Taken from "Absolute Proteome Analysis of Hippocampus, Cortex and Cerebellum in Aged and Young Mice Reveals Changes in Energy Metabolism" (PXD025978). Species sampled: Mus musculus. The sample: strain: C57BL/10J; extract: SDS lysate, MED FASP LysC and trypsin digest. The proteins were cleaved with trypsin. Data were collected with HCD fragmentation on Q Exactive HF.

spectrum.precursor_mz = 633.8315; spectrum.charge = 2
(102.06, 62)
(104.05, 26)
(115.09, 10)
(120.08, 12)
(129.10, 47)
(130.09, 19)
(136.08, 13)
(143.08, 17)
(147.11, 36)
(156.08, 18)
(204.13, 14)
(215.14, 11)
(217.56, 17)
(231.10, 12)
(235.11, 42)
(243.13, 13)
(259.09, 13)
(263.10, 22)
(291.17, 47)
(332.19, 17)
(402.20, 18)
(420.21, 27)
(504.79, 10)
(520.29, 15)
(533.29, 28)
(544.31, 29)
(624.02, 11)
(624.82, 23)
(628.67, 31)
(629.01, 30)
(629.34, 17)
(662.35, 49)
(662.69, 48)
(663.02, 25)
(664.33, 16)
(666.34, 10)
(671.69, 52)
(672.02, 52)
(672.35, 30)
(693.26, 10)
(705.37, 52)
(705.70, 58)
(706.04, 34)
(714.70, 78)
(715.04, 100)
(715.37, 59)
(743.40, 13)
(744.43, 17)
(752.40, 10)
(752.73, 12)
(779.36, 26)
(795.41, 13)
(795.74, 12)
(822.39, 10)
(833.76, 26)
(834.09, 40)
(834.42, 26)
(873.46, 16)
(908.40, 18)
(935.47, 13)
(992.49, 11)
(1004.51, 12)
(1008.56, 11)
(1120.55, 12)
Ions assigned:
| m/z | ion |
|---|---|
| 147.11 | y1 +K |
| 332.19 | y3 +GQ |
| 1008.56 | y8 |
| 504.79 | y8++ |
| 259.09 | b2 +EE |
| 822.39 | b6 |
| 935.47 | b7 +I |
| 992.49 | b8 +G |
| 1120.55 | b9 +Q |
| 129.10 | y1-H2O |
| 130.09 | y1-NH3 |
| 102.06 | a1 |
| 231.10 | a2 |
| 624.82 | prec-H2O++ |
| 104.05 | imm(M) |
| 136.08 | imm(Y) |
Top hit: EEYMRLIGQK, 0.50
Precursor neutral mass: 1265.648 Da